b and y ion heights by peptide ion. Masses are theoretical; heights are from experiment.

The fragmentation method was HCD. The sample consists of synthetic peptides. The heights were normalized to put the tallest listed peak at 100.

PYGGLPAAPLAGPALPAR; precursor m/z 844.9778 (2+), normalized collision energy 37
175.1190: 9 y1; 246.1561: 1 y2; 261.1234: 22 b2; 318.1448: 24 b3; 343.2088: 15 y3; 375.1663: 61 b4; 456.2929: 4 y4; 481.7927: 3 y10++;
488.2504: 12 b5; 527.3300: 1 y5; 585.3031: 2 b6; 624.3828: 7 y6; 656.3402: 2 b7; 681.4042: 13 y7; 727.3774: 2 b8; 752.4413: 10 y8;
865.5254: 4 y9; 962.5782: 57 y10; 1033.6152: 14 y11; 1104.6523: 10 y12; 1201.7052: 100 y13; 1314.7892: 2 y14; 1371.8107: 3 y15; 1428.8322: 9 y16;
1591.8955: 1 y17

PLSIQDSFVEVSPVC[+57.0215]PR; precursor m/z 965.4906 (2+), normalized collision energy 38
175.1190: 14 y1; 211.1441: 67 b2; 272.1717: 31 y2; 298.1761: 100 b3; 411.2602: 9 b4; 432.2024: 11 y3; 539.3188: 11 b5; 628.3235: 52 y5;
654.3457: 8 b6; 715.3556: 57 y6; 814.4240: 46 y7; 943.4666: 55 y8; 1042.5350: 44 y9; 1189.6034: 32 y10; 1276.6354: 59 y11; 1391.6624: 35 y12;
1519.7209: 21 y13

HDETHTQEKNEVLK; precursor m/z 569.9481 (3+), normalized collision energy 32
147.1128: 97 y1; 253.0931: 60 b2; 260.1969: 73 y2; 310.6248: 41 b5++; 359.2653: 17 y3; 361.1486: 38 b6++; 382.1357: 19 b3; 425.1779: 14 b7++;
483.1834: 28 b4; 488.3079: 4 y4; 489.6992: 29 b8++; 544.8010: 48 y9++; 553.7467: 18 b9++; 602.3508: 14 y5; 610.7682: 30 b10++; 613.3304: 17 y10++;
620.2423: 30 b5; 663.8542: 20 y11++; 675.2895: 72 b11++; 721.2900: 13 b6; 724.8237: 66 b12++; 728.3755: 28 y12++; 730.4457: 22 y6; 781.3657: 27 b13++;
785.8890: 100 y13++; 849.3486: 6 b7; 859.4883: 38 y7; 978.3912: 14 b8; 987.5469: 22 y8; 1088.5946: 23 y9

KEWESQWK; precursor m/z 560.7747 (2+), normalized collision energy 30
147.1128: 27 y1; 258.1448: 10 b2; 333.1921: 34 y2; 432.2060: 2 y6++; 444.2242: 13 b3; 461.2507: 7 y3; 548.2827: 36 y4; 573.2667: 8 b4;
660.2988: 8 b5; 677.3253: 30 y5; 788.3574: 19 b6; 863.4046: 100 y6; 974.4366: 22 b7; 992.4472: 80 y7

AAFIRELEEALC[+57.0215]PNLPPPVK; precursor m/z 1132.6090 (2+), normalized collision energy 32
147.1128: 4 y1; 343.2340: 16 y3; 440.2867: 40 y4; 537.3395: 100 y5; 861.5193: 8 y8; 864.4429: 7 b15++; 930.5043: 4 b8; 1021.5499: 6 y9;
1059.5470: 5 b9; 1130.5841: 8 b10; 1243.6681: 18 b11; 1403.6987: 17 b12; 1614.7944: 8 b14; 1727.8785: 25 b15

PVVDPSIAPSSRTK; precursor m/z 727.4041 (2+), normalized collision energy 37
147.1128: 2 y1; 197.1284: 51 b2; 296.1969: 9 b3; 411.2238: 26 b4; 522.2958: 5 y10++; 578.3256: 1 y5; 579.8093: 1 y11++; 595.3086: 1 b6;
675.3784: 25 y6; 746.4155: 23 y7; 859.4996: 7 y8; 946.5316: 9 y9; 1043.5844: 100 y10; 1158.6113: 13 y11; 1257.6797: 8 y12